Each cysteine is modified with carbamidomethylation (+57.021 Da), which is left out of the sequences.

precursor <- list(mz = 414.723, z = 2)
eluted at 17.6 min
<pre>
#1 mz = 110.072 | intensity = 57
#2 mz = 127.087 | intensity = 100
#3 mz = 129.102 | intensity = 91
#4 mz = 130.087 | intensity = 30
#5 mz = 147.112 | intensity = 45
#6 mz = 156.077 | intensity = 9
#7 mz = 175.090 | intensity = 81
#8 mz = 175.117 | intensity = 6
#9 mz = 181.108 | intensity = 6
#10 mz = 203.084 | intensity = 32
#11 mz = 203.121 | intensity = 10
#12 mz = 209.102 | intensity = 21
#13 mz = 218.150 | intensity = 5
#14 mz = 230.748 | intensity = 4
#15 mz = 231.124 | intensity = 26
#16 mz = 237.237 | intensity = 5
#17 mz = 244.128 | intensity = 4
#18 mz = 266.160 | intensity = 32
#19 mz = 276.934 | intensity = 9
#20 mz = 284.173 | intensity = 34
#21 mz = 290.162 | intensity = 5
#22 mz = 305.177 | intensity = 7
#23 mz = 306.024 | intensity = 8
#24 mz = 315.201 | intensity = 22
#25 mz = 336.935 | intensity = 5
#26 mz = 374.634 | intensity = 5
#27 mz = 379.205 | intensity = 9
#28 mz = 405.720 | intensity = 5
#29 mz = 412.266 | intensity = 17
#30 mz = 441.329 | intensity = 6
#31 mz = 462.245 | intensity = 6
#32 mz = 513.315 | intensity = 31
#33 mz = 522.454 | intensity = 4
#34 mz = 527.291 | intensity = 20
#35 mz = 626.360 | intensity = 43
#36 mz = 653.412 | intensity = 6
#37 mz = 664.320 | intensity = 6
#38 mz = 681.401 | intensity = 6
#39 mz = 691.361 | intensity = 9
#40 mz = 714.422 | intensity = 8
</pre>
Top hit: AMVDKHK (very high, 99%)
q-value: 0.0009 | Protein's organism: Homo sapiens | Measured neutral mass: 827.431 Da | Order not shown by the fragments: none
Ion assignments:
<pre>
#1 mz = 110.072 | intensity = 57 | ion = immonium H
#2 mz = 127.087 | intensity = 100 | ion = unassigned
#3 mz = 129.102 | intensity = 91 | ion = y_1-H2O
#4 mz = 130.087 | intensity = 30 | ion = y_1-NH3
#5 mz = 147.112 | intensity = 45 | ion = y_1
#6 mz = 156.077 | intensity = 9 | ion = unassigned
#7 mz = 175.090 | intensity = 81 | ion = a_2
#8 mz = 175.117 | intensity = 6 | ion = unassigned
#9 mz = 181.108 | intensity = 6 | ion = unassigned
#10 mz = 203.084 | intensity = 32 | ion = b_2
#11 mz = 203.121 | intensity = 10 | ion = unassigned
#12 mz = 209.102 | intensity = 21 | ion = unassigned
#13 mz = 218.150 | intensity = 5 | ion = unassigned
#14 mz = 230.748 | intensity = 4 | ion = unassigned
#15 mz = 231.124 | intensity = 26 | ion = unassigned
#16 mz = 237.237 | intensity = 5 | ion = unassigned
#17 mz = 244.128 | intensity = 4 | ion = int DK
#18 mz = 266.160 | intensity = 32 | ion = y_2-H2O
#19 mz = 276.934 | intensity = 9 | ion = unassigned
#20 mz = 284.173 | intensity = 34 | ion = y_2
#21 mz = 290.162 | intensity = 5 | ion = unassigned
#22 mz = 305.177 | intensity = 7 | ion = unassigned
#23 mz = 306.024 | intensity = 8 | ion = unassigned
#24 mz = 315.201 | intensity = 22 | ion = unassigned
#25 mz = 336.935 | intensity = 5 | ion = unassigned
#26 mz = 374.634 | intensity = 5 | ion = unassigned
#27 mz = 379.205 | intensity = 9 | ion = y_6++
#28 mz = 405.720 | intensity = 5 | ion = precursor-H2O++
#29 mz = 412.266 | intensity = 17 | ion = y_3
#30 mz = 441.329 | intensity = 6 | ion = unassigned
#31 mz = 462.245 | intensity = 6 | ion = unassigned
#32 mz = 513.315 | intensity = 31 | ion = unassigned
#33 mz = 522.454 | intensity = 4 | ion = unassigned
#34 mz = 527.291 | intensity = 20 | ion = y_4
#35 mz = 626.360 | intensity = 43 | ion = y_5
#36 mz = 653.412 | intensity = 6 | ion = unassigned
#37 mz = 664.320 | intensity = 6 | ion = b_6-H2O
#38 mz = 681.401 | intensity = 6 | ion = unassigned
#39 mz = 691.361 | intensity = 9 | ion = unassigned
#40 mz = 714.422 | intensity = 8 | ion = unassigned
</pre>

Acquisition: This sample is of Homo sapiens origin. Sample details: run type: fraction series; material: kidney cortex biopsy, pooled; fraction: gel slice 07. The digestion used trypsin. Spectra from Q Exactive HF.